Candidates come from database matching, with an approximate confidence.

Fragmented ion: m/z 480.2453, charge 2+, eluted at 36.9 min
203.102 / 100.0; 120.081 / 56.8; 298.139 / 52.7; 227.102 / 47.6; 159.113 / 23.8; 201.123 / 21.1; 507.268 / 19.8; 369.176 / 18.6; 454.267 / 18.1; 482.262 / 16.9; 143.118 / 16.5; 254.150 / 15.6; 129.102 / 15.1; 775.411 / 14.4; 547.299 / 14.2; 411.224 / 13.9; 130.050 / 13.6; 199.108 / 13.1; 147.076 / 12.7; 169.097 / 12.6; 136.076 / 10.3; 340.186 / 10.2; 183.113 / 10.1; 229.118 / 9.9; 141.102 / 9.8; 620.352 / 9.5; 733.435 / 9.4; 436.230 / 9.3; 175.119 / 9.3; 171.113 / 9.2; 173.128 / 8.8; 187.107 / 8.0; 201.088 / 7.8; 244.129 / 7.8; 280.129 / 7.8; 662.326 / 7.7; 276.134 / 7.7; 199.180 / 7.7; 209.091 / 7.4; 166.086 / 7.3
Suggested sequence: APEALFQPS
Certainty: almost certain, 98%
Runners-up: nothing close
Modified residues: none | Molecular formula: C44H66N10O14 | Precursor error: +0.1 ppm | Bond coverage: 5 of 8 | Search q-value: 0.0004 | Precursor neutral mass: 958.476 Da | Order not shown by the fragments: A1-P2, F6-Q7, P8-S9
Labelled peaks: y2 at 203.102; immonium F at 120.081; b3 at 298.139; b4 at 369.176; a5 at 454.267; b5 at 482.262; int. PEAL at 411.224; b2 at 169.097; a2 at 141.102; b3-H2O at 280.129

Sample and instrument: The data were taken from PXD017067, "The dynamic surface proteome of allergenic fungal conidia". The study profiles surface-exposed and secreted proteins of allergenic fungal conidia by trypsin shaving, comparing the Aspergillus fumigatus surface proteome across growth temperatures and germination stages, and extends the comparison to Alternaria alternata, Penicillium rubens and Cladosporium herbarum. Proteins were proteolysed with trypsin. Run on Q Exactive.